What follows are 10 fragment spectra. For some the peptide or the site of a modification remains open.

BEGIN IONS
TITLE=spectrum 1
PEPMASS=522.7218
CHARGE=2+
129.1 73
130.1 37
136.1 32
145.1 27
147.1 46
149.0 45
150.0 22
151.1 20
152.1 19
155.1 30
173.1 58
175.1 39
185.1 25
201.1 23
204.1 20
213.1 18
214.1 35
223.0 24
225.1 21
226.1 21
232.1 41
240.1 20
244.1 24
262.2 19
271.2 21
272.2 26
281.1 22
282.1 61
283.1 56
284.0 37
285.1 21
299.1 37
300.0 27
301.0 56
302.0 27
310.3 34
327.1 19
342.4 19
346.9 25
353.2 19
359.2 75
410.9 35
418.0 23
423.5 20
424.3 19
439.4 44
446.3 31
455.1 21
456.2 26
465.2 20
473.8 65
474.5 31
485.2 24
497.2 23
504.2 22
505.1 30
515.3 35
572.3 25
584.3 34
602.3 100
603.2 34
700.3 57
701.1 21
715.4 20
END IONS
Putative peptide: SGSISS[+79.9663]SPSR
How sure: toss-up
Not ruled out: SGSISSS[+79.9663]PSR [long shot]; SGSIS[+79.9663]SSPSR [long shot]
The fragments leave the site open.
Ion assignments for the first candidate: y1 175.1 | y2 262.2 | y3 359.2 | y4 446.3 | y6 700.3 | b2 145.1 | b3 232.1 | y2-H2O 244.1 | y5-H3PO4 515.3 | y6-H3PO4 602.3 | y7-H3PO4 715.4 | b3-H2O 214.1 | b4-H2O 327.1 | a3 204.1 | precursor-H3PO4^2+ 473.8 | y6-H3PO4 isotope 603.2 | y6 isotope 701.1

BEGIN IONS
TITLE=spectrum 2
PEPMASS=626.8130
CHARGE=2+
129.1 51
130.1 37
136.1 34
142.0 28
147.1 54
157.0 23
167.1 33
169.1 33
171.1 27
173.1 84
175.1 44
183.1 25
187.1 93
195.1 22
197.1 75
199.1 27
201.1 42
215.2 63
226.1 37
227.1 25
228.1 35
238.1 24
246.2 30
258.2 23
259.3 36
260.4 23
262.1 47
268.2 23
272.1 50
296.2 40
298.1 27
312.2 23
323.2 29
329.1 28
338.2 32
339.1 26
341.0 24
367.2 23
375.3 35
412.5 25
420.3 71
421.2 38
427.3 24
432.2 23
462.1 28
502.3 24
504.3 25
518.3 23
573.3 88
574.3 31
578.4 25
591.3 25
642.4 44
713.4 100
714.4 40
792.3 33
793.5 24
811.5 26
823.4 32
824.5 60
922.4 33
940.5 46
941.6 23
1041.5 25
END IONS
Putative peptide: ITVQAS[+79.9663]PTLDK
How sure: near certain
Ion assignments: y1 147.1 | y2 262.1 | y3 375.3 | y5 573.3 | y7 811.5 | b2 215.2 | y1-H2O 129.1 | y6-H3PO4 642.4 | y7-H3PO4 713.4 | y9-H3PO4 940.5 | y10-H3PO4 1041.5 | b2-H2O 197.1 | b3-H2O 296.2 | a2 187.1 | y5 isotope 574.3 | y7-H3PO4 isotope 714.4 | y9-H3PO4 isotope 941.6

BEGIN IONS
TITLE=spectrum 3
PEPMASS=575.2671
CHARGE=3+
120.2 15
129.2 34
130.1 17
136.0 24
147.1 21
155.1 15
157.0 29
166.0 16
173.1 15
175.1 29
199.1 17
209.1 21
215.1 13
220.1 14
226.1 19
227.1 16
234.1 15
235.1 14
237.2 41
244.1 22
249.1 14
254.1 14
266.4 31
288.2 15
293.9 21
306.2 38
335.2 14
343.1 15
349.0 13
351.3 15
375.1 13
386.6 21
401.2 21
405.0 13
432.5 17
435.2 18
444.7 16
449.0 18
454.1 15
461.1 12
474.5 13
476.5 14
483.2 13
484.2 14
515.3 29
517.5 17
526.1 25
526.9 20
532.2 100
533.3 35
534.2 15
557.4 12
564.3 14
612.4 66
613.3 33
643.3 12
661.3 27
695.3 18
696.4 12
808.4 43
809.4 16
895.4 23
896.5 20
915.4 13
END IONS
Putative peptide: VHKPS[+79.9663]SLSFEPEMR
How sure: toss-up
Not ruled out: VHKPSS[+79.9663]LSFEPEMR [long shot]; VHKPSSLS[+79.9663]FEPEMR [long shot]
The fragments leave the site open.
Ion assignments for the first candidate: y1 175.1 | y2 306.2 | y3 435.2 | y4 532.2 | y5 661.3 | y6 808.4 | y7 895.4 | b2 237.2 | y2-H2O 288.2 | y5-H2O 643.3 | y12-H3PO4^2+ 695.3 | b5-H3PO4^2+ 266.4 | a2 209.1 | immonium F 120.2 | y4 isotope 533.3 | y6 isotope 809.4

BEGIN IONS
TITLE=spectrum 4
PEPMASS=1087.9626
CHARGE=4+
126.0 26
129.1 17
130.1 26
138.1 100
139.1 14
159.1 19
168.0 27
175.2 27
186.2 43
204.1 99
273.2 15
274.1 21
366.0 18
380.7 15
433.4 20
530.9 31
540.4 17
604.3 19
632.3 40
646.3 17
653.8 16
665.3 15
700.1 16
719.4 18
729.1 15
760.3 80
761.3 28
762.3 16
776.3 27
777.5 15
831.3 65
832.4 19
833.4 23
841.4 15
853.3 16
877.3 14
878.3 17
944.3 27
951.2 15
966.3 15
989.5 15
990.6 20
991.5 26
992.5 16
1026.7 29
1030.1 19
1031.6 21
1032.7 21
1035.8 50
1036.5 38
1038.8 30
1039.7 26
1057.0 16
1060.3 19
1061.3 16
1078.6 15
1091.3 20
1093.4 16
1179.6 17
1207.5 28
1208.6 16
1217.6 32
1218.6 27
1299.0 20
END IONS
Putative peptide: unidentified

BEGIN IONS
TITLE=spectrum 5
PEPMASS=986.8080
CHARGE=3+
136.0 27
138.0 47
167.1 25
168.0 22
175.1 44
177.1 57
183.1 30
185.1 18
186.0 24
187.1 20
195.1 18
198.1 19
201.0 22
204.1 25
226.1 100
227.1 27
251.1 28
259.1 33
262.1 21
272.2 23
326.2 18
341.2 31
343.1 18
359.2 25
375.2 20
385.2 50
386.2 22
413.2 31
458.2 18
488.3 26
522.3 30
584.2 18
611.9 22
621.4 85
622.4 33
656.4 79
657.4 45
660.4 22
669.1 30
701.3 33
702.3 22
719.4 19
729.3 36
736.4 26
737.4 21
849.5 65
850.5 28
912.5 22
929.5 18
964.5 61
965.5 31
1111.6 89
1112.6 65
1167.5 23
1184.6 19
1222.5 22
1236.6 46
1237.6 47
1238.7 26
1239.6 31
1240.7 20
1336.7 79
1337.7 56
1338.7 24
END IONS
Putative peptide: LSASPPGHPT[+79.9663]PIDGGASPQFDLDVFISR
How sure: toss-up
Not ruled out: LSAS[+79.9663]PPGHPTPIDGGASPQFDLDVFISR [long shot]; LSASPPGHPTPIDGGAS[+79.9663]PQFDLDVFISR [long shot]
The fragments leave the site open.
Ion assignments for the first candidate: y1 175.1 | y2 262.1 | y3 375.2 | y4 522.3 | y5 621.4 | y6 736.4 | y7 849.5 | y8 964.5 | y9 1111.6 | y10 1239.6 | y11 1336.7 | y11^2+ 669.1 | b2 201.0 | b3 272.2 | b4 359.2 | b2-H2O 183.1 | b4-H2O 341.2 | y5 isotope 622.4 | y7 isotope 850.5 | y8 isotope 965.5 | y9 isotope 1112.6 | y10 isotope 1240.7 | y11 isotope 1337.7

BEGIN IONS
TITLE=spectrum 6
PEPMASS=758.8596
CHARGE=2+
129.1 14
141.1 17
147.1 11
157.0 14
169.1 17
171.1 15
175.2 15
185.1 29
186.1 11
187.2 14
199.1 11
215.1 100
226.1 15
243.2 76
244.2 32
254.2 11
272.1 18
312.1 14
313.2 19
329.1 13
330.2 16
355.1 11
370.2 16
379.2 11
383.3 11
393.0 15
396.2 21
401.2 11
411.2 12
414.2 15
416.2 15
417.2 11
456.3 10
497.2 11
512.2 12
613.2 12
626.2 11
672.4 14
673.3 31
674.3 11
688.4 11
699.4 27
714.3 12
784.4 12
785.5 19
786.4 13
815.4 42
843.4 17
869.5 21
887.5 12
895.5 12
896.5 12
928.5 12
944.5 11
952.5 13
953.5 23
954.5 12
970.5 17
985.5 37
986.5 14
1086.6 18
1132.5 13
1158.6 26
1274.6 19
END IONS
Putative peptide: IESTTGITTTTS[+79.9663]PK
How sure: near certain
Ion assignments: y1 147.1 | y3 411.2 | y4 512.2 | y5 613.2 | y6 714.3 | y7 815.4 | y8 928.5 | y9 985.5 | y10 1086.6 | y12 1274.6 | b2 243.2 | b3 330.2 | y1-H2O 129.1 | y3-H3PO4 313.2 | y9-H3PO4 887.5 | b3-H2O 312.1 | b8-H2O 785.5 | a2 215.1 | y2-H2O or b2-NH3 226.1 | y4-H3PO4 or b4-NH3 414.2 | y9 isotope 986.5

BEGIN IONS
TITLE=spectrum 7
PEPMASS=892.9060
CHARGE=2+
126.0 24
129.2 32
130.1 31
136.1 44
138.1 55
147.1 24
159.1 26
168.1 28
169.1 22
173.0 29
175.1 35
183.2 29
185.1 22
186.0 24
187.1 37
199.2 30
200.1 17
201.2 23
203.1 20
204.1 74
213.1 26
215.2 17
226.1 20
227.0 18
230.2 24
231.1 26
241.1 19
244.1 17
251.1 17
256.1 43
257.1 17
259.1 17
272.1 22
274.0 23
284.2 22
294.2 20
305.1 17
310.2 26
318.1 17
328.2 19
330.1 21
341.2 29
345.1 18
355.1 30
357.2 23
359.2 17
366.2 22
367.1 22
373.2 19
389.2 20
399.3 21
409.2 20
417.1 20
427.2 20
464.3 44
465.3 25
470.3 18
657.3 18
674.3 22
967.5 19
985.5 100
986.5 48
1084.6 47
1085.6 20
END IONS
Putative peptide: GESVMVVPTLS[+79.9663]EEEAK
How sure: very likely
Not ruled out: GESVMVVPT[+79.9663]LSEEEAK [long shot]
The fragments leave the site open.
Ion assignments for the first candidate: y1 147.1 | b2 187.1 | b3 274.0 | b4 373.2 | y1-H2O 129.2 | y2-NH3 201.2 | y3-NH3 330.1 | y9-H3PO4 985.5 | y10-H3PO4 1084.6 | b3-H2O 256.1 | b4-H2O 355.1 | a2 159.1 | a4 345.1 | y6-H3PO4 or a7 674.3 | y10-H3PO4 isotope 1085.6

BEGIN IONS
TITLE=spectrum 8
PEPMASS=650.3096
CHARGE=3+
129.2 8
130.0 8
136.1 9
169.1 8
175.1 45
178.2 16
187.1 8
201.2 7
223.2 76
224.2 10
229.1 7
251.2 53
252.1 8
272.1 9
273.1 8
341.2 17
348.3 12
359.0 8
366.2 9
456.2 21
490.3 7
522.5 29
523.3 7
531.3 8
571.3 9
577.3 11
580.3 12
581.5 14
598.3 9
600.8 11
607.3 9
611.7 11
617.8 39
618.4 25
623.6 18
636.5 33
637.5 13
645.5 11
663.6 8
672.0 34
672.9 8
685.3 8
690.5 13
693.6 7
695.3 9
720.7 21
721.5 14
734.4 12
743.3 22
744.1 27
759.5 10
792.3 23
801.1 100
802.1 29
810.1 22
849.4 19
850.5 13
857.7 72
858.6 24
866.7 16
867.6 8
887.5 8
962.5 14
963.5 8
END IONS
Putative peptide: HLDVDLDRQS[+79.9663]LSSIDR
How sure: near certain
Ion assignments: y1 175.1 | y4 490.3 | y5 577.3 | y6 690.5 | y9^2+ 571.3 | y11^2+ 685.3 | y13^2+ 792.3 | b2 251.2 | b3 366.2 | b5 580.3 | b6 693.6 | y2-H2O 272.1 | y7-H3PO4 759.5 | y8-H3PO4 887.5 | y9-H3PO4^2+ 522.5 | y11-H3PO4^2+ 636.5 | y14-H3PO4^2+ 801.1 | b3-H2O 348.3 | b10-H3PO4^2+ 581.5 | a2 223.2 | y15-H3PO4^2+ or y7 857.7 | precursor-H3PO4^3+ 617.8

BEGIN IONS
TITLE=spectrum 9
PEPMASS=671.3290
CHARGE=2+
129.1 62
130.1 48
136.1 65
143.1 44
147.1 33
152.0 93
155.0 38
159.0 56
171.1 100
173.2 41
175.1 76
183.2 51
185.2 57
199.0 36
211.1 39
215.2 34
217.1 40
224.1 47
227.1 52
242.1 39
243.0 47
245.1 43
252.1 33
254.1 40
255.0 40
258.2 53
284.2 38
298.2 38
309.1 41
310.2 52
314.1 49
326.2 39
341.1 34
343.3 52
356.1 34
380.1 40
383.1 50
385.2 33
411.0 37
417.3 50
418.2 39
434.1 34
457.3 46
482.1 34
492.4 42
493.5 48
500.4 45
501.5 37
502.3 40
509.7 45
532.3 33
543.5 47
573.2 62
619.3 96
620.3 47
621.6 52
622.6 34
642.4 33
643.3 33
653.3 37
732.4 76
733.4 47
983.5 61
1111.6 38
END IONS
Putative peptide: no confident match

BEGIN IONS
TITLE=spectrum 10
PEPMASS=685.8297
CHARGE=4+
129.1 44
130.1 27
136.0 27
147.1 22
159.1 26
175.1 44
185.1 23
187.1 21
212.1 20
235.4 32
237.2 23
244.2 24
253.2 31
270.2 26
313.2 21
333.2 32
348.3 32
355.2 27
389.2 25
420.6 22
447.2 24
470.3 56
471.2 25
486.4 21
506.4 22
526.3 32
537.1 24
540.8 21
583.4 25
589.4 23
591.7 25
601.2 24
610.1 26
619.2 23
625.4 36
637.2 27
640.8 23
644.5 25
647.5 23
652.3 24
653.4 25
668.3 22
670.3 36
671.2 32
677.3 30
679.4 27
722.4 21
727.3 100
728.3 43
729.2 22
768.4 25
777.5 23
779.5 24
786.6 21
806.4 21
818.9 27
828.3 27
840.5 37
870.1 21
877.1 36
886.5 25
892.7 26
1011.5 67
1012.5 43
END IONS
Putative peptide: no confident match

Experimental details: Source species: Mus musculus. Tandem mass spectra were obtained on Orbitrap Fusion Lumos. Low-resolution MS/MS; allow 0.5 m/z on fragment masses.